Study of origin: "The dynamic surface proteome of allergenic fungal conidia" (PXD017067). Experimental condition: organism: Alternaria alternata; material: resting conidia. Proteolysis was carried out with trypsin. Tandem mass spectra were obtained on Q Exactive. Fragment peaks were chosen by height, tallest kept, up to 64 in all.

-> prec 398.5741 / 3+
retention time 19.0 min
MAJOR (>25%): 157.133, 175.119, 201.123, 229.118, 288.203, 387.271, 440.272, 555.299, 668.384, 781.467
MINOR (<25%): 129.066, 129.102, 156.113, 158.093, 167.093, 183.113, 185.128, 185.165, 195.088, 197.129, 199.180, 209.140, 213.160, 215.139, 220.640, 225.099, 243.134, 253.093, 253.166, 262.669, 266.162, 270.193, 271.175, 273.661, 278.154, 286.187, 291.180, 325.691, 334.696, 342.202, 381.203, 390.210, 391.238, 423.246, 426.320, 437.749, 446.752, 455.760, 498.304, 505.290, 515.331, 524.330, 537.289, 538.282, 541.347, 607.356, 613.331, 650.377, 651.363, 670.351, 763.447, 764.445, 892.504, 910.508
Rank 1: AIVEIIDHKR (fairly confident)
Molecular formula: C53H92N16O15
Calculated monoisotopic mass: 1192.6928 Da
Error: +6.4 ppm
Matched intensity: 70%
Cleavages seen: 7 of 9
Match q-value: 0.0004
Order not shown by the fragments: A1-I2, H8-K9
Peak identities: a2 = 157.133; y1-NH3 = 158.093; y1 = 175.119; b2 = 185.128; int IV-CO = 185.165; int VE-CO = 201.123; int IV = 213.160; int EI-CO = 215.139; y3++ = 220.640; int DH-CO = 225.099; int VE = 229.118; int EI = 243.134; int DH = 253.093; int HK = 266.162; y4++ = 278.154; y2-NH3 = 286.187; y5-H2O++ = 325.691; y5++ = 334.696; int IVE = 342.202; y6++ = 391.238; y3-NH3 = 423.246; y3 = 440.272; y7-H2O++ = 446.752; y7++ = 455.760; y8++ = 505.290; y4-H2O = 537.289; y4 = 555.299; y5-H2O = 650.377; y5-NH3 = 651.363; y5 = 668.384; y6-NH3 = 764.445; y6 = 781.467; y7-H2O = 892.504; y7 = 910.508